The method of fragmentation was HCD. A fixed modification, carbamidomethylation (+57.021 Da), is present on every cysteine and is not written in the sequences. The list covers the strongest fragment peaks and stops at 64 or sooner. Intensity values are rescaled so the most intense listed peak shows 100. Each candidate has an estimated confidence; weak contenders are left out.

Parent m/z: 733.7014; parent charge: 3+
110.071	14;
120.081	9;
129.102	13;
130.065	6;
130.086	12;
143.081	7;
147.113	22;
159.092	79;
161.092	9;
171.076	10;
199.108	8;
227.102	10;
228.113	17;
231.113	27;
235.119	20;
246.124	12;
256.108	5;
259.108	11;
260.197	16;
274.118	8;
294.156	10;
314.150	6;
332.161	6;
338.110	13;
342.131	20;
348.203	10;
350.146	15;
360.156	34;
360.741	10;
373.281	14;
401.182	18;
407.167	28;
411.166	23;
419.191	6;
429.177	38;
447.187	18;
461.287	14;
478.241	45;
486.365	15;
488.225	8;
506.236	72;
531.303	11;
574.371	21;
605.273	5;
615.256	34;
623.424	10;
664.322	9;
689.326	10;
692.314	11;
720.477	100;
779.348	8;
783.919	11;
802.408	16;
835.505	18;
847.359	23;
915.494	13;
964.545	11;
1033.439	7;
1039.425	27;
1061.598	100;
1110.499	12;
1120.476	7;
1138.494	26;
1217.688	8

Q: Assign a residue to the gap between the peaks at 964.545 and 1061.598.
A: They sit 97.053 apart, and that matches proline (P) (residue mass 97.053).

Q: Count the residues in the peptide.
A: The peptide is 19 residues long.

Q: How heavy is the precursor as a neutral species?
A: M = (m/z − 1.00728) × 3 = 2198.082 Da.

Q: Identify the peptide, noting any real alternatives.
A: (-17.03)-QFTSWPDHGVPEDPHLLLK
How sure: high, 99%

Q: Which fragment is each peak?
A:
110.071: immonium H
120.081: immonium F
129.102: y1-H2O
130.086: y1-NH3
147.113: y1
159.092: immonium W
199.108: int(PE-CO)
227.102: int(PE)
231.113: a2
235.119: int(PH)
246.124: int(SW-CO)
256.108: int(SW-H2O)
259.108: b2
260.197: y2
274.118: int(SW)
294.156: int(HGV)
332.161: a3
342.131: int(PED)
348.203: int(PHL)
350.146: int(PDH)
360.156: b3
360.741: y6++
373.281: y3
407.167: int(PDHG)
419.191: a4
429.177: b4-H2O
447.187: b4
461.287: int(PHLL)
486.365: y4
506.236: int(PDHGV)
531.303: y9++
574.371: int(PHLLL)
615.256: b5-H2O
623.424: y5
689.326: int(PEDPHL)
720.477: y6
783.919: y14++
835.505: y7
964.545: y8
1039.425: b9
1061.598: y9
1110.499: a10
1120.476: b10-H2O
1138.494: b10
1217.688: y11

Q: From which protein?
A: Receptor-type tyrosine-protein phosphatase C (PTPRC, P08575), residues 815 to 833.